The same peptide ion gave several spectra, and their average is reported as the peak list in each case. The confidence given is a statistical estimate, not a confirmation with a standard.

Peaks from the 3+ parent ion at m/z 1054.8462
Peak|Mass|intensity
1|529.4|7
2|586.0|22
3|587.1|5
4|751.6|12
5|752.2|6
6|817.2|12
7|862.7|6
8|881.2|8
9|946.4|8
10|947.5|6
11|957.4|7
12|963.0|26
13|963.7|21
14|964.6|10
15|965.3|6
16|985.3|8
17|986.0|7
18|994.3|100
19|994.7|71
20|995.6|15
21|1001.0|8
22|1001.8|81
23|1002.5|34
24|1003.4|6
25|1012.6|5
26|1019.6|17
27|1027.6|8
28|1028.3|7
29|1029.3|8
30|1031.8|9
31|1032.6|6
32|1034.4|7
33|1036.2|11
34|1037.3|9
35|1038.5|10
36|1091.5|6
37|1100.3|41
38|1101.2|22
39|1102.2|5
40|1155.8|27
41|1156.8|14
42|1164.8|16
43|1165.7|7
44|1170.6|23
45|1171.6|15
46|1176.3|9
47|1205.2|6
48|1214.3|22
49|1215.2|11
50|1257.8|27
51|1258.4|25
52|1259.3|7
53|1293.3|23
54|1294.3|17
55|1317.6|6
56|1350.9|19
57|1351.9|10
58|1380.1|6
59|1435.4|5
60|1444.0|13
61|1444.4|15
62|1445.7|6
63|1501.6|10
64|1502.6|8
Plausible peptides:
#1 YLWDASVEPDPEKMPSFPPNYGLPERK: near certain, 99%
Formula: C146H212N34O43S
Theoretical neutral mass: 3161.5168 Da
Order taken from the database: Y1-L2, P9-D10, P11-E12, P15-F17, P18-L23, P24-K27
Explained peaks: 529.4 = y4; 1170.6 = y10; 586.0 = y10++; 1501.6 = y13 +PSF; 751.6 = y13++; 817.2 = y14++ +M; 881.2 = y15++ +K; 994.3 = y17++ +PE; 1100.3 = y19++ +PD; 1164.8 = y20++ +E; 1214.3 = y21++ +V; 1257.8 = y22++ +S; 1293.3 = y23++ +A; 1350.9 = y24++ +D; 1444.0 = y25++ +W; 963.0 = y25+++; 1155.8 = y20-H2O++; 1205.2 = y21-H2O++; 946.4 = b8-H2O; 947.5 = b8-H2O isotope; 1171.6 = y10 isotope; 1502.6 = y13 isotope

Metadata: The specimen is from Rattus norvegicus. The fragmentation method was CID. Low-resolution MS/MS; allow 0.5 m/z on fragment masses.